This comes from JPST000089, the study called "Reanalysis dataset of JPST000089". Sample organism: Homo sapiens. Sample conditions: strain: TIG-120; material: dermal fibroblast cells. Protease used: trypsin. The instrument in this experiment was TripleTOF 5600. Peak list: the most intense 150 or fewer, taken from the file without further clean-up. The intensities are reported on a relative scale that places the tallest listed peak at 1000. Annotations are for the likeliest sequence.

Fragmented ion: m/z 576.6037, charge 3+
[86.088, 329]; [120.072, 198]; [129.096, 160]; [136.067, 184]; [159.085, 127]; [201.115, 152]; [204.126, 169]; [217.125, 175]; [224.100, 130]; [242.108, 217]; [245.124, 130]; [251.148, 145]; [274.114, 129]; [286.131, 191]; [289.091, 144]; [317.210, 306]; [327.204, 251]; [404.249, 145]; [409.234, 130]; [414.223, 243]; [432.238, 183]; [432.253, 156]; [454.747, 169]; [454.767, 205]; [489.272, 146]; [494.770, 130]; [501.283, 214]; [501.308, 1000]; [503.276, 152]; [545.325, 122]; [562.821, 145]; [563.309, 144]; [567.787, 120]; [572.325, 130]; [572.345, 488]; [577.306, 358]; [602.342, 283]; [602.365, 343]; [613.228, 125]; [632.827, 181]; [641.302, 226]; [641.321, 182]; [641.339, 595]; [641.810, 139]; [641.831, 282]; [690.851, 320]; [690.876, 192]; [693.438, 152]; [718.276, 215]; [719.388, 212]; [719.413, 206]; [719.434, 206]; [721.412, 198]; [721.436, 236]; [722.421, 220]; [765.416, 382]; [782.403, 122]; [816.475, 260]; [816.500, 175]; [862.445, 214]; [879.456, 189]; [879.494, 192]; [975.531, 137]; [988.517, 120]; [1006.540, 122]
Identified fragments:
m/z 432.253: y4
m/z 545.325: y5 +I
m/z 602.342: y6 +G
m/z 765.416: y7 +Y
m/z 879.456: y8 +N
m/z 289.091: b2 +QC[+57.0215]
m/z 862.445: y8-NH3
m/z 975.531: y9-NH3
m/z 718.276: b6-H2O
Shortlist:
* QC[+57.0215]SWSSLNYGIDLGK, highly likely, 90%
Modified residues: carbamidomethylation on C2 | Calculated mass: 1726.7985 Da | Matched intensity: 13% | Protein's organism: Homo sapiens | Precursor neutral mass: 1726.789 Da | Residues the ladder does not order: Q1-C2, S3-L7, D12-K15